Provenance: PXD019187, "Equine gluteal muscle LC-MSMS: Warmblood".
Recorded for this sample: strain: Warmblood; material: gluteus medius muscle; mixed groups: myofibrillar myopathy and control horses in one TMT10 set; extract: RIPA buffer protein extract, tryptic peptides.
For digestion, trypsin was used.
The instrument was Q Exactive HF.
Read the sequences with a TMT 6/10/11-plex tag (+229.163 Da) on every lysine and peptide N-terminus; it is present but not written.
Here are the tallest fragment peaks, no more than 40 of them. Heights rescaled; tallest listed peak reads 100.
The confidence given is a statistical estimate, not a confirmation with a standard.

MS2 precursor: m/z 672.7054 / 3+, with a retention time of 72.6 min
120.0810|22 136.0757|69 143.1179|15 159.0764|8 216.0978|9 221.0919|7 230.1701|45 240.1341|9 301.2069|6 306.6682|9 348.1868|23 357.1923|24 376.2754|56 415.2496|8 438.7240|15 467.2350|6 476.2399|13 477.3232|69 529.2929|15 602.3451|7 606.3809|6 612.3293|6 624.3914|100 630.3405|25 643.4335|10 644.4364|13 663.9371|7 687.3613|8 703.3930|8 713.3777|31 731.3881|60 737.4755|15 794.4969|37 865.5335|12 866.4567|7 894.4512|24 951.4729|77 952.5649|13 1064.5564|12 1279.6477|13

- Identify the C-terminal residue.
  Lysine [K].

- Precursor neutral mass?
  2015.094 Da [(m/z − 1.00728) × 3].

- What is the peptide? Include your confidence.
  1. ANNTTYGLSAGIFTK (confidence 99%)

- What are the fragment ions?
  120.08 is immonium F | 136.08 is immonium Y | 159.08 is internal-SA | 216.10 is internal-NT | 221.09 is internal-YG | 230.17 is whole tag | 301.21 is b1 | 376.28 is y1 | 415.25 is b2 | 477.32 is y2 | 529.29 is b3 | 602.35 is a4 | 606.38 is y3-H2O | 612.33 is b4-H2O | 624.39 is y3 | 630.34 is b4 | 703.39 is a5 | 713.38 is b5-H2O | 731.39 is b5 | 737.48 is y4 | 794.50 is y5 | 865.53 is y6 | 866.46 is a6 | 894.45 is b6 | 951.47 is b7 | 952.56 is y7 | 1064.56 is b8 | 1279.65 is b11

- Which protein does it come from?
  aldehyde dehydrogenase (NAD(+)) (ALDH1A1, A0A3Q2KZJ6), residues 468 to 482.

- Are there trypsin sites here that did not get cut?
  Count: 0.

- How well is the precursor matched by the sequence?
  The calculated m/z comes out at 672.7104, for an error of -7.4 ppm.